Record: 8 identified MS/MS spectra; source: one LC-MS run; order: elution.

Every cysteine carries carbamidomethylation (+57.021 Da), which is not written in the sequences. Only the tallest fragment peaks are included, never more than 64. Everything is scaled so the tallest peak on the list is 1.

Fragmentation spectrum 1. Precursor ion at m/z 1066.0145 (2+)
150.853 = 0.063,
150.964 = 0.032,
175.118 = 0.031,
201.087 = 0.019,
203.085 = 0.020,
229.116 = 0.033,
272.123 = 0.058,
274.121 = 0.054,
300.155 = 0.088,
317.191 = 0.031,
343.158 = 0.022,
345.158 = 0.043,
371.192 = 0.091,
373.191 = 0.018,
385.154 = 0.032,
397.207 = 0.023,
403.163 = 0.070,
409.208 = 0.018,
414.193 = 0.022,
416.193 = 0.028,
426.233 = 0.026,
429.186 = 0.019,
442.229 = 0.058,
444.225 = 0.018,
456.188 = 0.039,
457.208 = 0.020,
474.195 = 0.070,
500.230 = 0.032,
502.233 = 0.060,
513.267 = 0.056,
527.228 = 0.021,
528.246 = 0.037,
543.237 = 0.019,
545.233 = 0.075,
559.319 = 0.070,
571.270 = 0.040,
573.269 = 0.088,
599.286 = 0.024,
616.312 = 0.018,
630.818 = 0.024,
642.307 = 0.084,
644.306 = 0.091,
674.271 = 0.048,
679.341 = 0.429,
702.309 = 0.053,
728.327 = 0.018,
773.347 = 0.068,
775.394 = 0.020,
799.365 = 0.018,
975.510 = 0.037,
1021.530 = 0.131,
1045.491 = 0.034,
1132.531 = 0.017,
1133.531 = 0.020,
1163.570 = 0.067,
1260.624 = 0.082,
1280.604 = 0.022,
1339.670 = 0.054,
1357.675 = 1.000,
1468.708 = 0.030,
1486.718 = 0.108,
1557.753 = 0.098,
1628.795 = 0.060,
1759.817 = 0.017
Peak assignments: 175.118 -> y1 +R | 317.191 -> y3 +AA | 559.319 -> y5 +IE | 775.394 -> y7 +TD | 975.510 -> y9 +SL | 1163.570 -> y11 +GM | 1260.624 -> y12 +P | 630.818 -> y12^2+ | 1357.675 -> y13 +P | 679.341 -> y13^2+ | 1486.718 -> y14 +E | 1557.753 -> y15 +A | 1628.795 -> y16 +A | 1759.817 -> y17 +M | 229.116 -> b2 +VE | 300.155 -> b3 +A | 371.192 -> b4 +A | 502.233 -> b5 +M | 573.269 -> b6 +A | 644.306 -> b7 +A | 773.347 -> b8 +E | 1339.670 -> y13-H2O | 1468.708 -> y14-H2O | 616.312 -> a7 | 201.087 -> int(EA) | 203.085 -> int(AM) | 272.123 -> int(EAA) | 274.121 -> int(AAM) | 345.158 -> int(AAMA) | 403.163 -> int(EAAM)
Possible peptides:
1. VEAAMAAEPPGMSLTDIEAAR as its M+1 isotope, 99%
Formula: C89H148N24O32S2 | Theoretical neutral mass: 2129.0133 Da | Matched intensity: 70% | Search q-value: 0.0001 | Organism: Marchantia polymorpha

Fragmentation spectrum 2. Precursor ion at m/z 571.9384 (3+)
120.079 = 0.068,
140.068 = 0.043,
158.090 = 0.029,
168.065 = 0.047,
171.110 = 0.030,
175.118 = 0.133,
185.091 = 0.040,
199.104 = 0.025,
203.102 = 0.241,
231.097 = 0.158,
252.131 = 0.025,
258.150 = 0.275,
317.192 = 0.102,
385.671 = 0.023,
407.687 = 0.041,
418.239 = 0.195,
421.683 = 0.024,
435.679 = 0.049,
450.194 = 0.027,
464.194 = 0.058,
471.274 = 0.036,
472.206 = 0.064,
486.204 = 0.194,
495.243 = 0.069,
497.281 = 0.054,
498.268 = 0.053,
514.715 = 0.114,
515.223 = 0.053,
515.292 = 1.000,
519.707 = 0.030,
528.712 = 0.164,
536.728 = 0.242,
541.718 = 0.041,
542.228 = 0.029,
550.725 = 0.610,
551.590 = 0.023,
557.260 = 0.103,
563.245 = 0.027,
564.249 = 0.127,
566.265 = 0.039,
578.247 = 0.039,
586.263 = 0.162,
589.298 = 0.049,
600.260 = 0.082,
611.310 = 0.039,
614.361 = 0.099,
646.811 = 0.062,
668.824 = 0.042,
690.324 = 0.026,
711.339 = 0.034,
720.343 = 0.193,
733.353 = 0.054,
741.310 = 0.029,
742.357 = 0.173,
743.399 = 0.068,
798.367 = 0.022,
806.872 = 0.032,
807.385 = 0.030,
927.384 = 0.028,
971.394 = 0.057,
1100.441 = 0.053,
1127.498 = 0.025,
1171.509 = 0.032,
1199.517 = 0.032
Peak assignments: 175.118 -> y1 +R | 317.192 -> y3 +AA | 418.239 -> y4 +T | 515.292 -> y5 +P | 258.150 -> y5^2+ | 614.361 -> y6 +V | 743.399 -> y7 +E | 611.310 -> y11^2+ | 668.824 -> y12^2+ +D | 742.357 -> y13^2+ +F | 495.243 -> y13^3+ | 806.872 -> y14^2+ +E | 231.097 -> b2 +TE | 971.394 -> b8 | 1100.441 -> b9 +E | 1199.517 -> b10 +V | 158.090 -> y1-NH3 | 497.281 -> y5-H2O | 498.268 -> y5-NH3 | 733.353 -> y13-H2O^2+ | 798.367 -> y14-NH3^2+ | 203.102 -> a2 | 1171.509 -> a10 | 566.265 -> p-NH3^3+ | 120.079 -> imm(F)
Possible peptides:
1. TEFDVVLEEVPTAAR plus a calcium ion in place of two protons (+37.947 Da), site not determined, 90%

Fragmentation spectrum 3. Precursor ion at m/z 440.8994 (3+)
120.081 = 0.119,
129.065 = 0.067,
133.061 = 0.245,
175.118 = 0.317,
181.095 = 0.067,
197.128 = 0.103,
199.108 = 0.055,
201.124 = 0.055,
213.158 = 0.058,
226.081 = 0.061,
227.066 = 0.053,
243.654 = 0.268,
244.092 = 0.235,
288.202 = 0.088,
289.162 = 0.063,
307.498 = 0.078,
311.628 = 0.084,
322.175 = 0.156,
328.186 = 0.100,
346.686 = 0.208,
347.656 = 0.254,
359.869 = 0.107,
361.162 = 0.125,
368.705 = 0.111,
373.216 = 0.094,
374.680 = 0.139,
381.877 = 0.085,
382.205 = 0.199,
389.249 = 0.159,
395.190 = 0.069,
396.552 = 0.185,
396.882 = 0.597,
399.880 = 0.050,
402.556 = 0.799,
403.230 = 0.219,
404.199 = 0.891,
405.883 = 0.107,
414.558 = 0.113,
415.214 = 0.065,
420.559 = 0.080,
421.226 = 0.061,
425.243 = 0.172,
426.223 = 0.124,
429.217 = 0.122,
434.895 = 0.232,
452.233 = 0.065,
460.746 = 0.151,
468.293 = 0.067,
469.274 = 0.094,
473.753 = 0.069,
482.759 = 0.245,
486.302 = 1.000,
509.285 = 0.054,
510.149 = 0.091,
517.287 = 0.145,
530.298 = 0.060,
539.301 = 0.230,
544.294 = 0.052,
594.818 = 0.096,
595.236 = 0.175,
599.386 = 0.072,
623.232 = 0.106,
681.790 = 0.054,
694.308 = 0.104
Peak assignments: 175.118 -> y1 +R | 288.202 -> y2 +I | 389.249 -> y3 +T | 486.302 -> y4 +P | 243.654 -> y4^2+ | 599.386 -> y5 +I | 482.759 -> y8^2+ +D[Cation:Ca]IV | 322.175 -> y8^3+ | 539.301 -> y9^2+ +L | 359.869 -> y9^3+ | 402.556 -> y10^3+ +Q | 244.092 -> b2 +DQ | 510.149 -> b4 +LD[Cation:Ca] | 623.232 -> b5 +I | 468.293 -> y4-H2O | 469.274 -> y4-NH3 | 473.753 -> y8-H2O^2+ | 530.298 -> y9-H2O^2+ | 594.818 -> y10-NH3^2+ | 226.081 -> b2-H2O | 227.066 -> b2-NH3 | 595.236 -> a5 | 434.895 -> p-H2O^3+
Possible peptides:
1. DQLDIVIPTIR with a calcium ion in place of two protons (+37.947 Da); the site is not settled, 90%
Organism: Marchantia polymorpha

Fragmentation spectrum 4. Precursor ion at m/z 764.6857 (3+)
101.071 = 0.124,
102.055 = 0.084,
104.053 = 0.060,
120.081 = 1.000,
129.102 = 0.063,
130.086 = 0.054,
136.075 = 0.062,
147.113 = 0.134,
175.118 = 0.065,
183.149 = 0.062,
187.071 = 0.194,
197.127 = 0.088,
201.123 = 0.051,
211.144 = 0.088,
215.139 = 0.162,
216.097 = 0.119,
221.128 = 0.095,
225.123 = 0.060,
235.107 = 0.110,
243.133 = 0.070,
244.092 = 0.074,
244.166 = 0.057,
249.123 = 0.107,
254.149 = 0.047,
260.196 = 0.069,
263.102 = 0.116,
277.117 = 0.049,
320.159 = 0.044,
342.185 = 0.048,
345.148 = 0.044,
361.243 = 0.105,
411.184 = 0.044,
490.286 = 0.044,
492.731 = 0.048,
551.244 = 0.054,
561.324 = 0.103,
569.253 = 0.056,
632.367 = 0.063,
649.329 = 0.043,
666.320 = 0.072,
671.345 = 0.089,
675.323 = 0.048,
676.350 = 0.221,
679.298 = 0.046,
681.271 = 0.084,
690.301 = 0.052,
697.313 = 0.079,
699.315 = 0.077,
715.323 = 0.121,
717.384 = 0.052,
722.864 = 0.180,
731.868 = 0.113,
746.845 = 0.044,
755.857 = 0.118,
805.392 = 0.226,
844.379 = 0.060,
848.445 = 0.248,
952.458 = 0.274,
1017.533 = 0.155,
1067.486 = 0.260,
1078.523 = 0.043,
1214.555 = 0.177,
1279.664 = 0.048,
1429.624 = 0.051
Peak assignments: 147.113 -> y1 +K | 260.196 -> y2 +L | 361.243 -> y3 +T | 490.286 -> y4 +E | 561.324 -> y5 +A | 676.350 -> y6 +D | 805.392 -> y7 +E | 952.458 -> y8 +F | 1067.486 -> y9 +D | 1214.555 -> y10 +F | 243.133 -> b2 +EL | 715.323 -> b7 | 129.102 -> y1-H2O | 130.086 -> y1-NH3 | 225.123 -> b2-H2O | 411.184 -> b4-H2O | 569.253 -> b6-H2O | 697.313 -> b7-H2O | 844.379 -> b8-H2O | 102.055 -> a1 | 215.139 -> a2 | 187.071 -> int(GE) | 216.097 -> int(SQ) | 235.107 -> int(FS) | 244.092 -> int(GEG) | 249.123 -> int(FE-CO) | 263.102 -> int(FD) | 277.117 -> int(FE) | 101.071 -> imm(Q) | 120.081 -> imm(F)
Possible peptides:
1. ELGEGTQFSQFDFEDAETLK as its M+1 isotope, 99%
Formula: C101H147N23O38 | Theoretical neutral mass: 2290.0277 Da | Matched intensity: 63% | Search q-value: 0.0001

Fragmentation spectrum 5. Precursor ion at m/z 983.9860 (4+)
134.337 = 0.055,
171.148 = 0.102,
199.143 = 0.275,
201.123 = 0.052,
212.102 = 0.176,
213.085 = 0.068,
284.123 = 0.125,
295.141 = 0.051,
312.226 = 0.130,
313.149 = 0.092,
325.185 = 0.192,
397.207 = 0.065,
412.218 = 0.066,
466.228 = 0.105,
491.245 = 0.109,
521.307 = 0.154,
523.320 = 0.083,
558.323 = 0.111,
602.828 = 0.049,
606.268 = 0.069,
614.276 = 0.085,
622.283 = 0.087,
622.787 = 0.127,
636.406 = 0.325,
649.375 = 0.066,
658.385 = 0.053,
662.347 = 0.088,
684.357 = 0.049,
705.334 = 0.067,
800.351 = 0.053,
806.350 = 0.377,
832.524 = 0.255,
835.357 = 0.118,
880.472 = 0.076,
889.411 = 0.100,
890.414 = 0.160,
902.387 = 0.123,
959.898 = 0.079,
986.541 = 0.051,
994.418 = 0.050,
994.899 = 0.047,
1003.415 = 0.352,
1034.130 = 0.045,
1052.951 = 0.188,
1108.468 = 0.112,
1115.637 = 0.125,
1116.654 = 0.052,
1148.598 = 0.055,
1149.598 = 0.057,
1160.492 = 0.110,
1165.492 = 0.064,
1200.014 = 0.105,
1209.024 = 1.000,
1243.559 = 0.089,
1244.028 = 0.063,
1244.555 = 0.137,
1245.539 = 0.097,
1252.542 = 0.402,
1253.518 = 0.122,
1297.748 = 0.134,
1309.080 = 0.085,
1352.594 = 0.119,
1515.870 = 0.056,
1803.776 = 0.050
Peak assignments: 491.245 -> y4 | 606.268 -> y5 +D | 705.334 -> y6 +V | 994.418 -> y9 +SSD | 1108.468 -> y10 +N | 1245.539 -> y11 +H | 1803.776 -> y17 | 902.387 -> y17^2+ | 959.898 -> y18^2+ +D | 1003.415 -> y19^2+ +S | 1052.951 -> y20^2+ +V | 1160.492 -> y22^2+ +SQ | 1209.024 -> y23^2+ +P | 806.350 -> y23^3+ | 1252.542 -> y24^2+ +S | 835.357 -> y24^3+ | 1309.080 -> y25^2+ +L | 1352.594 -> y26^2+ +S | 1034.130 -> y30^3+ | 199.143 -> b2 +VV | 312.226 -> b3 +L | 523.320 -> b5 +PN | 636.406 -> b6 +I | 832.524 -> b8 +PV | 1115.637 -> b11 +PDA | 1515.870 -> b15 | 994.899 -> y19-NH3^2+ | 1200.014 -> y23-H2O^2+ | 1244.028 -> y24-NH3^2+ | 1297.748 -> b13-H2O | 171.148 -> a2 | 201.123 -> int(LS) | 212.102 -> int(PN) | 213.085 -> int(PD) | 284.123 -> int(PDA) | 295.141 -> int(PSQ-H2O) | 313.149 -> int(PSQ) | 325.185 -> int(LPN) | 397.207 -> int(PDAL) | 412.218 -> int(PSQV) | 521.307 -> int(PNIPV) | 614.276 -> int(PSQVSD)
Possible peptides:
1. VVLPNIPVPDALSLSPSQVSDGANTSQHNSSDVDEQSK as its M+1 isotope, 99%
Formula: C165H267N47O64 | Theoretical neutral mass: 3930.9083 Da | Matched intensity: 78% | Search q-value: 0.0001

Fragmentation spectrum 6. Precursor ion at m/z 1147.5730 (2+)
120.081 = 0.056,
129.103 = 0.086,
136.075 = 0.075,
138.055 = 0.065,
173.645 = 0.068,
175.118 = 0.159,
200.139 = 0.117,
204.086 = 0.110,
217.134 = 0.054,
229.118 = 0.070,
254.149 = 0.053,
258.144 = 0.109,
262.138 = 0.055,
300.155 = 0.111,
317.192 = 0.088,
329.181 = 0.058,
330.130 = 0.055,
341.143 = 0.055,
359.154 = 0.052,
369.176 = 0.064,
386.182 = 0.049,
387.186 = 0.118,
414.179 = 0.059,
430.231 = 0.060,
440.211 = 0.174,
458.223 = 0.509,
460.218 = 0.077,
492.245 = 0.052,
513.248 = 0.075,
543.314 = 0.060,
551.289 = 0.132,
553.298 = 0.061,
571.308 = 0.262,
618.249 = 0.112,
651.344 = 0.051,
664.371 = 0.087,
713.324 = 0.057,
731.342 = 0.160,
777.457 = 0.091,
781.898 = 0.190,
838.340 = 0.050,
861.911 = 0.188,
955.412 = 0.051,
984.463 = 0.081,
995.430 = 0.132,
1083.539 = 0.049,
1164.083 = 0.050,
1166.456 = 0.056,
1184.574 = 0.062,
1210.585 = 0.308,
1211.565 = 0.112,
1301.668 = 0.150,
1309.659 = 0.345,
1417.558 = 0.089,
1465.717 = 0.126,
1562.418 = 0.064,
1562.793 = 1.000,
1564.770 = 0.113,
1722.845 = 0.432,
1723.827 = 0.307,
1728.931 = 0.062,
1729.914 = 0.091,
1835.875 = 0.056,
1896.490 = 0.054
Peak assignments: 175.118 -> y1 +R | 317.192 -> y3 +AA | 551.289 -> y5 +AY | 664.371 -> y6 +I | 777.457 -> y7 +I | 1210.585 -> y11 | 1309.659 -> y12 +V | 1562.793 -> y15 +PGV | 781.898 -> y15^2+ | 1722.845 -> y16 +C | 861.911 -> y16^2+ | 258.144 -> b3 +SAV | 387.186 -> b4 +E | 458.223 -> b5 +A | 571.308 -> b6 +I | 731.342 -> b7 +C | 984.463 -> b10 +PGV | 1083.539 -> b11 +V | 369.176 -> b4-H2O | 440.211 -> b5-H2O | 553.298 -> b6-H2O | 713.324 -> b7-H2O | 430.231 -> a5 | 543.314 -> a6 | 229.118 -> int(VE) | 254.149 -> int(PGV) | 300.155 -> int(AVE) | 414.179 -> int(CPGV) | 136.075 -> imm(Y)
Possible peptides:
1. SAVEAICPGVVSCADIIAYAAR as its M+1 isotope, 99%
Formula: C98H161N27O32S2 | Theoretical neutral mass: 2292.1242 Da | Matched intensity: 64% | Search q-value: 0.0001 | Organism: Marchantia polymorpha

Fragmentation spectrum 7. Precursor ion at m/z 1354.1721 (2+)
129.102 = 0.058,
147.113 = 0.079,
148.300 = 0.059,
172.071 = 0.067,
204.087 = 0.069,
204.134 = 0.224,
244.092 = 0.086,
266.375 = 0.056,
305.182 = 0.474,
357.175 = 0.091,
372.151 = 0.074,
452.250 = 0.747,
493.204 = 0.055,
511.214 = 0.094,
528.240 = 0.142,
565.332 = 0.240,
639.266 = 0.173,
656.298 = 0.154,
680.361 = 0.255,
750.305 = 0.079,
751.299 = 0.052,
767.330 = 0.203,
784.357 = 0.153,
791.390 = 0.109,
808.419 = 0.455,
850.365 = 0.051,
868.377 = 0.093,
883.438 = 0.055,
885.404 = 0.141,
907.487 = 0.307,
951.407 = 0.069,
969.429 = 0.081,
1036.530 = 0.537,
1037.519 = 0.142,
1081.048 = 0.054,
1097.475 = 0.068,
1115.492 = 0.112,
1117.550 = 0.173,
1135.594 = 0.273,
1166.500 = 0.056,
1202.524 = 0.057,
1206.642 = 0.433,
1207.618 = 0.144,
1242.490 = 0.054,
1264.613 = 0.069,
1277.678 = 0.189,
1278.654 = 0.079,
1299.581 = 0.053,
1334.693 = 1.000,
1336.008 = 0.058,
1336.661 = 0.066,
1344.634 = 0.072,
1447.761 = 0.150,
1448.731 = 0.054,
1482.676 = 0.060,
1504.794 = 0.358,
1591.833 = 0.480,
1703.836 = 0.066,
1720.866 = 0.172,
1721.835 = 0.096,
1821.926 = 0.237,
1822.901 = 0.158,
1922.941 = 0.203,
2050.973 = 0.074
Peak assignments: 147.113 -> y1 +K | 204.134 -> y2 +G | 305.182 -> y3 +T | 452.250 -> y4 +F | 565.332 -> y5 +I | 680.361 -> y6 +D | 808.419 -> y7 +Q | 907.487 -> y8 +V | 1036.530 -> y9 +E | 1135.594 -> y10 +V | 1206.642 -> y11 +A | 1277.678 -> y12 +A | 1334.693 -> y13 +G | 1504.794 -> y15 +GI | 1591.833 -> y16 +S | 1720.866 -> y17 +E | 1821.926 -> y18 +T | 172.071 -> b2 +GN | 528.240 -> b5 +LNE | 656.298 -> b6 +Q | 784.357 -> b7 +Q | 885.404 -> b8 +T | 1115.492 -> b10 +TE | 1202.524 -> b11 +S | 129.102 -> y1-H2O | 791.390 -> y7-NH3 | 1703.836 -> y17-NH3 | 1081.048 -> y21-H2O^2+ | 511.214 -> b5-NH3 | 639.266 -> b6-NH3 | 767.330 -> b7-NH3 | 868.377 -> b8-NH3 | 969.429 -> b9-NH3 | 1097.475 -> b10-H2O | 1482.676 -> b15-H2O | 244.092 -> int(NE) | 357.175 -> int(LNE) | 372.151 -> int(NEQ)
Possible peptides:
1. GNLNEQQTTESGIGAAVEVQDIFTGK as its M+1 isotope, 99%
Formula: C114H184N32O44 | Theoretical neutral mass: 2705.3144 Da | Matched intensity: 79% | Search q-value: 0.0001 | Organism: Marchantia polymorpha

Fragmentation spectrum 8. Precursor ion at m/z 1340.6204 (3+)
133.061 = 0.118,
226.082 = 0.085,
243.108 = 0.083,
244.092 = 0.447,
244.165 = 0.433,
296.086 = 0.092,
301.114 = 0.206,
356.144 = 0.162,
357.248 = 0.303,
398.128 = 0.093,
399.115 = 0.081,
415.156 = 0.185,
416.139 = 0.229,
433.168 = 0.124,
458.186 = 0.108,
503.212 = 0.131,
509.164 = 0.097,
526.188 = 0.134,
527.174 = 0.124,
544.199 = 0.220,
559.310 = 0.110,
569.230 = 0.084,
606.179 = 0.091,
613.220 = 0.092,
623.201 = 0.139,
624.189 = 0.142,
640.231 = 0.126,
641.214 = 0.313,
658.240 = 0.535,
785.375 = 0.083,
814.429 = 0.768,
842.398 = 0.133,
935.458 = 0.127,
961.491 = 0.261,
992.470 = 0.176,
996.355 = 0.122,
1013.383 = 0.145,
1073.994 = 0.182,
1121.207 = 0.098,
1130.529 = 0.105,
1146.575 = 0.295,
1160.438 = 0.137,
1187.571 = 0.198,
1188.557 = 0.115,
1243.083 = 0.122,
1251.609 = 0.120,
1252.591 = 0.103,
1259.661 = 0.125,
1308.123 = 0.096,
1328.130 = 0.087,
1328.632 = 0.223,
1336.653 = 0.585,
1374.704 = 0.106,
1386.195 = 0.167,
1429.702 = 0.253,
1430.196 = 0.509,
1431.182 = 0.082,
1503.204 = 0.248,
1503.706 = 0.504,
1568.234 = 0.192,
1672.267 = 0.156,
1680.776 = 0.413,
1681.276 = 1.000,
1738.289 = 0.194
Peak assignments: 244.165 -> y2 +PK | 357.248 -> y3 +L | 559.310 -> y5 +SD | 814.429 -> y8 +PGT | 961.491 -> y9 +F | 1146.575 -> y11 +GQ | 1259.661 -> y12 +I | 1374.704 -> y13 +D | 842.398 -> y16^2+ +DGH | 935.458 -> y18^2+ +SV | 992.470 -> y19^2+ +N | 1073.994 -> y20^2+ +Y | 1130.529 -> y21^2+ +L | 1187.571 -> y22^2+ +N | 1251.609 -> y23^2+ +Q | 1308.123 -> y24^2+ +L | 1336.653 -> y25^2+ +G | 1386.195 -> y26^2+ +V | 1429.702 -> y27^2+ +S | 1680.776 -> y31^2+ | 244.092 -> b2 +DQ | 301.114 -> b3 +G | 416.139 -> b4 +D | 544.199 -> b5 +Q | 658.240 -> b6 +N | 1013.383 -> b9 +PEE | 1160.438 -> b10 +F | 1243.083 -> y23-NH3^2+ | 1328.130 -> y25-NH3^2+ | 1672.267 -> y31-NH3^2+ | 226.082 -> b2-H2O | 398.128 -> b4-H2O | 399.115 -> b4-NH3 | 526.188 -> b5-H2O | 527.174 -> b5-NH3 | 640.231 -> b6-H2O | 641.214 -> b6-NH3 | 996.355 -> b9-NH3 | 243.108 -> int(QN) | 356.144 -> int(PEE) | 415.156 -> int(GDQN) | 458.186 -> int(PGTSD) | 503.212 -> int(PEEF) | 1328.632 -> y25-NH3^2+ isotope | 1430.196 -> y27^2+ isotope | 1681.276 -> y31^2+ isotope
Possible peptides:
1. DQGDQNPEEFSVGLQNLYNSVDGHDIGQFPGTSDLPK as its M+2 isotope, 99%
Formula: C173H257N47O64 | Theoretical neutral mass: 4016.8300 Da | Matched intensity: 80% | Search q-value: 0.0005 | Organism: Marchantia polymorpha

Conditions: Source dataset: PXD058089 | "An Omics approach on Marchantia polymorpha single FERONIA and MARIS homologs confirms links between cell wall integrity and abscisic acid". Species of origin: Marchantia polymorpha. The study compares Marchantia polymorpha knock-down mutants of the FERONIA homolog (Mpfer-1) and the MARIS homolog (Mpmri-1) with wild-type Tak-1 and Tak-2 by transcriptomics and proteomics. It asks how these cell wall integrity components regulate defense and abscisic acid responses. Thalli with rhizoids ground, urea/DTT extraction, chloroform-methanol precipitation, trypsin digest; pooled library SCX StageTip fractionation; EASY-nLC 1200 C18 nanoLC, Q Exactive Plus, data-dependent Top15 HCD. Experimental condition: run type: fraction series; material: thallus with rhizoids; pooled conditions: Tak-1, Tak-2, Mpfer-1, Mpmri-1; extract: strong cation exchange fractionation; fraction: SCX fraction 5. Peptides were generated by digestion with trypsin. Recorded with HCD fragmentation (instrument: Q Exactive Plus).